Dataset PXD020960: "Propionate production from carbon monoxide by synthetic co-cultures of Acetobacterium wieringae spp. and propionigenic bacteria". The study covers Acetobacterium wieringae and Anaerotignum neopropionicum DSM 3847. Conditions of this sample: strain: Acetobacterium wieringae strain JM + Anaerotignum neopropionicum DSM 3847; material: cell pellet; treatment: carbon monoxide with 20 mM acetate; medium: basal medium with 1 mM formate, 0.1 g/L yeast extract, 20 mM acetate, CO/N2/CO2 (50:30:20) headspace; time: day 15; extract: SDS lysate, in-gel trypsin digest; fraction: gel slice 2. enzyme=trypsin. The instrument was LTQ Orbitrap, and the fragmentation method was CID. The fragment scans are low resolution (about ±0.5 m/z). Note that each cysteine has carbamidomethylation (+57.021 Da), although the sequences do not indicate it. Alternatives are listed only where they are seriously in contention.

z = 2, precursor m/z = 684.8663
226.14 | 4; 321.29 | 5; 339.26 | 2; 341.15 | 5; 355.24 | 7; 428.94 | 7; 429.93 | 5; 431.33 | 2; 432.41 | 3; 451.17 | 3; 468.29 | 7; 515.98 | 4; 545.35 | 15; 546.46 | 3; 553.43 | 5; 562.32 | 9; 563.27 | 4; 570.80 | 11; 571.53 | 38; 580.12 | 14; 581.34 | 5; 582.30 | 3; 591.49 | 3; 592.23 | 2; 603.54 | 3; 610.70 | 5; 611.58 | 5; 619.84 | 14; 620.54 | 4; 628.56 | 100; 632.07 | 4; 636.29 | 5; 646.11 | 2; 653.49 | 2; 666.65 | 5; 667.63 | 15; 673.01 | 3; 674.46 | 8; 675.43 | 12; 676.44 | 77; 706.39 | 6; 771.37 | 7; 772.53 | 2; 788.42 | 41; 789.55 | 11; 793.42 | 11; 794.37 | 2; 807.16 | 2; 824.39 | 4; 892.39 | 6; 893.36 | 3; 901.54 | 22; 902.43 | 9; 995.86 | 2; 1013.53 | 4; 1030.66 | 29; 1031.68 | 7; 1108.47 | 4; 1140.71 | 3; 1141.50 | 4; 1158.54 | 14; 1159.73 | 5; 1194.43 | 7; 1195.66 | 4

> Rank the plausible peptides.
LPQEINENQKR
Probability correct: 99%
Other candidates: none

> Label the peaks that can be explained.
321.29 -> b3-H2O, 339.26 -> b3, 431.33 -> y3, 468.29 -> b4, 515.98 -> y8++, 545.35 -> y4, 546.46 -> y4 13C, 570.80 -> y9-H2O++, 580.12 -> y9++, 581.34 -> b5, 628.56 -> y10++, 674.46 -> y5, 771.37 -> y6-NH3, 772.53 -> y6-NH3 13C, 788.42 -> y6, 789.55 -> y6 13C, 824.39 -> b7, 901.54 -> y7, 902.43 -> y7 13C, 1013.53 -> y8-NH3, 1030.66 -> y8, 1031.68 -> y8 13C, 1140.71 -> y9-H2O, 1141.50 -> y9-NH3, 1158.54 -> y9, 1159.73 -> y9 13C

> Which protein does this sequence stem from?
Ferrous iron transport protein B (feoB_2, A0A136WCM2, Anaerotignum neopropionicum), residues 187 to 197.

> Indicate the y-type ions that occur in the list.
y3, y4, y5, y6, y7, y8, y9 and y10.

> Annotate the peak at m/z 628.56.
The ion at m/z 628.56 is y10++, corresponding to the last 10 residues (PQEINENQKR), charge 2+.